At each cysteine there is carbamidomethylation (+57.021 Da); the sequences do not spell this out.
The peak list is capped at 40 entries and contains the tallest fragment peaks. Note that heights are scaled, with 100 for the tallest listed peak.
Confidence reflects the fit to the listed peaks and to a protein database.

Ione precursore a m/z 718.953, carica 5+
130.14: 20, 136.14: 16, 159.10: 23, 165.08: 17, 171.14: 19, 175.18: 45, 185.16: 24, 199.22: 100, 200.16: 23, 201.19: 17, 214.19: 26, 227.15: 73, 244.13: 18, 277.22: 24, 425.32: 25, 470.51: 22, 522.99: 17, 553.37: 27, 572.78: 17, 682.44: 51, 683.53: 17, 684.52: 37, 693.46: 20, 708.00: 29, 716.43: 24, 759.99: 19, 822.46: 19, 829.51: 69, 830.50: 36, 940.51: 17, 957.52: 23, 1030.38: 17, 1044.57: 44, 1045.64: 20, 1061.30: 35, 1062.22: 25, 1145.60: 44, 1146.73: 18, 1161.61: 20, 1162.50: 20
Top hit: ILVNELAMRPHNSGHWTM(ox)DGAVTSQFEQHLR, low; ILVNELAM(ox)RPHNSGHWTMDGAVTSQFEQHLR, very low
Same sequence; the site is what is uncertain.
Protein: N5-carboxyaminoimidazole ribonucleotide synthase (purK, I7FHE6) | Species: Mycolicibacterium smegmatis | Observed mass: 3589.729 Da
Ions assigned (first sequence):
130.14: 20 <?>, 136.14: 16 <?>, 159.10: 23 <immonium W>, 165.08: 17 <?>, 171.14: 19 <?>, 175.18: 45 <y1>, 185.16: 24 <?>, 199.22: 100 <a2>, 200.16: 23 <?>, 201.19: 17 <?>, 214.19: 26 <?>, 227.15: 73 <b2>, 244.13: 18 <?>, 277.22: 24 <y4²⁺>, 425.32: 25 <y3>, 470.51: 22 <?>, 522.99: 17 <y8²⁺>, 553.37: 27 <y4>, 572.78: 17 <?>, 682.44: 51 <y5 or b6>, 683.53: 17 <?>, 684.52: 37 <?>, 693.46: 20 <?>, 708.00: 29 <?>, 716.43: 24 <?>, 759.99: 19 <?>, 822.46: 19 <?>, 829.51: 69 <y6>, 830.50: 36 <y6+i>, 940.51: 17 <y7-NH3>, 957.52: 23 <y7>, 1030.38: 17 <y17²⁺>, 1044.57: 44 <y8>, 1045.64: 20 <y8+i>, 1061.30: 35 <?>, 1062.22: 25 <?>, 1145.60: 44 <y9>, 1146.73: 18 <y9+i>, 1161.61: 20 <?>, 1162.50: 20 <?>

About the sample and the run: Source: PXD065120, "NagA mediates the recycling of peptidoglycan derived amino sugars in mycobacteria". Taxonomy: Mycolicibacterium smegmatis. Recorded for this sample: material: whole cells; medium: Middlebrook 7H9; time: mid-exponential phase (OD600 0.8); genotype: wild type. Protein cleavage by trypsin. Measured on Orbitrap Fusion. Fragments were measured at unit resolution, so match them within 0.5 m/z.